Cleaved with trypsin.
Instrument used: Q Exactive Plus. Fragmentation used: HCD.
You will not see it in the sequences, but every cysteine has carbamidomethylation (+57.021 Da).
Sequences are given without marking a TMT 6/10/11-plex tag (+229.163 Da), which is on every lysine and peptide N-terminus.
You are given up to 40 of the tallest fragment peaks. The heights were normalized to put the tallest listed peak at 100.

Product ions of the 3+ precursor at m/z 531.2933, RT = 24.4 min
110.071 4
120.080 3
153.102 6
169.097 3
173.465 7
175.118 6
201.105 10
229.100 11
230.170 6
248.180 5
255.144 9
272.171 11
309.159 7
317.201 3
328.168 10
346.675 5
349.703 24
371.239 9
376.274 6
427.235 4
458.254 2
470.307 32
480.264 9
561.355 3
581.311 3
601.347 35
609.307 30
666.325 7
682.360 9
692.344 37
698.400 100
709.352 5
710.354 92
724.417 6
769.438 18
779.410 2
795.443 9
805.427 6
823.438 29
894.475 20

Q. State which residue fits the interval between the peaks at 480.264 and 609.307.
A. Difference 129.043, in line with glutamate (E) (residue mass 129.043).

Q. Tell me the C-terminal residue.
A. R = arginine.

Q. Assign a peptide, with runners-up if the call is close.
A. SYETIAPMVVPR (confidence 0.99)

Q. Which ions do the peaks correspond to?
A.
internal-AP	169.097
y1	175.118
internal-PM-CO	201.105
internal-PM	229.100
cleaved tag	230.170
y2-NH3	255.144
y2	272.171
b1	317.201
internal-PMV	328.168
y6 2+	349.703
y3	371.239
internal-PMVV	427.235
y4	470.307
b2	480.264
a3	581.311
y5	601.347
b3	609.307
a4	682.360
b4-H2O	692.344
y6	698.400
b4	710.354
y7	769.438
a5	795.443
b5-H2O	805.427
b5	823.438
b6	894.475

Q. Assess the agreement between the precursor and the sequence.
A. Referenced to the computed m/z of 531.2954, the error is -3.9 ppm.

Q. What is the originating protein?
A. V-type proton ATPase subunit C (CTHT_0059350, G0SEQ7, Chaetomium thermophilum), residues 200 to 211.

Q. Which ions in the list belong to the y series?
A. y1, y2, y3, y4, y5, y6 and y7.

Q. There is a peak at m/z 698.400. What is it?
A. The ion y6 accounts for m/z 698.400: the last 6 residues (PMVVPR), charge 1+.